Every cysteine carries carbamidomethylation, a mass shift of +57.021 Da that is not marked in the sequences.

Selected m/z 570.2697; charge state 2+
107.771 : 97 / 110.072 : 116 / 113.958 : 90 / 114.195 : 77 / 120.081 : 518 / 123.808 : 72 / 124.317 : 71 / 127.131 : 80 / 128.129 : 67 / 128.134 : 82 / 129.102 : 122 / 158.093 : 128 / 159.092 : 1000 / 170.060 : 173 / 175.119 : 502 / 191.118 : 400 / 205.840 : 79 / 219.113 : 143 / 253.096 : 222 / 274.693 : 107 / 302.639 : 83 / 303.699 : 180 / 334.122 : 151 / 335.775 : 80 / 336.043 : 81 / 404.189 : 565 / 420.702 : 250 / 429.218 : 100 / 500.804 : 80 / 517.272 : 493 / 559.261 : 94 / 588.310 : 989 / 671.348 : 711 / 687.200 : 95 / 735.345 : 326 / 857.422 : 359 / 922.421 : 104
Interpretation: AFWM[Oxidation]AIGGDR
Posterior probability: 99%
Next best: none close
PTMs: oxidation on M4 | Chemical formula: C51H74N14O14S | Calculated monoisotopic mass: 1138.5230 Da | Mass error: +1.7 ppm | Explained intensity: 72% | Protein match: Alpha- and gamma-adaptin-binding protein p34 (AAGAB, Q6PD74) | Location: 294-303 | Protein's organism: Homo sapiens | Measured neutral mass: 1138.525 Da | Order taken from the database: A1-F2, G7-D9
Fragment ions: [(120.081, "Imm-F"), (158.093, "y1-NH3"), (159.092, "Imm-W"), (175.119, "y1"), (191.118, "a2"), (219.113, "b2"), (334.122, "internal-WM[Oxidation]"), (404.189, "y4"), (517.272, "y5"), (559.261, "b5-CH4SO"), (588.310, "y6"), (671.348, "y7-CH4SO"), (735.345, "y7"), (857.422, "y8-CH4SO")]

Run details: The biological material was derived from Homo sapiens. The peptides were measured on Q Exactive HF.